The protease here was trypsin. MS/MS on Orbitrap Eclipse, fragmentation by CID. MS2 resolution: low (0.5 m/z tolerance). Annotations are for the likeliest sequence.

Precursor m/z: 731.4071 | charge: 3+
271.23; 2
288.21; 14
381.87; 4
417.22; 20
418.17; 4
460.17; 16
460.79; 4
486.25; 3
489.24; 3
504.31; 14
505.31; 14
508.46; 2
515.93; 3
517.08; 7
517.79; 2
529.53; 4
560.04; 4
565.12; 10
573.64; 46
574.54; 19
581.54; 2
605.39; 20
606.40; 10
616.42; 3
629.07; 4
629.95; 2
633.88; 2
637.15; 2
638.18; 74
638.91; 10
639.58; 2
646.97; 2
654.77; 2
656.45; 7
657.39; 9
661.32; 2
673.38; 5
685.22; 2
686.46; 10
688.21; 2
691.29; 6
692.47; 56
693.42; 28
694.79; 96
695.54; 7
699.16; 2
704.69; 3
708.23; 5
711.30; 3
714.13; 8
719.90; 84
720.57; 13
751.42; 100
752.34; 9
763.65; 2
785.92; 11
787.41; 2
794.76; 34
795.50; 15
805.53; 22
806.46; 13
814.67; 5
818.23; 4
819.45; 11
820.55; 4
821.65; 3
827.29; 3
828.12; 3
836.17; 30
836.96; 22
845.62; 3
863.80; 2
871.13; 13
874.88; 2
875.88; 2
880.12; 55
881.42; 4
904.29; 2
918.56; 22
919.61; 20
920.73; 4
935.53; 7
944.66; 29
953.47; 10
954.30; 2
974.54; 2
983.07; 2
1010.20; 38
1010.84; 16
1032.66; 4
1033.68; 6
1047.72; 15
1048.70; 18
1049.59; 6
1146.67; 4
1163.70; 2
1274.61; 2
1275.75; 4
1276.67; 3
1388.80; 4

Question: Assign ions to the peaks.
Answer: 288.21 y2, 417.22 y3, 504.31 y4, 605.39 y5, 692.47 y6, 805.53 y7, 1047.72 y9, 751.42 y14^2+, 819.45 b6, 1032.66 b8, 573.64 b9^2+, 694.79 b11^2+, 794.76 b13^2+, 953.47 b16^2+, 673.38 b4-H2O, 836.17 b14-H2O^2+, 638.18 y11^2+ or b10^2+, 918.56 y8 or b7, 418.17 y3 M+1, 606.40 y5 M+1, 693.42 y6 M+1, 806.46 y7 M+1, 820.55 b6 M+1

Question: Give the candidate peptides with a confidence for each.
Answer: (tmtpro)-ALSDAGVNIELISTSEIR, 0.99

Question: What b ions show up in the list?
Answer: b6, b8, b9, b11, b13 and b16.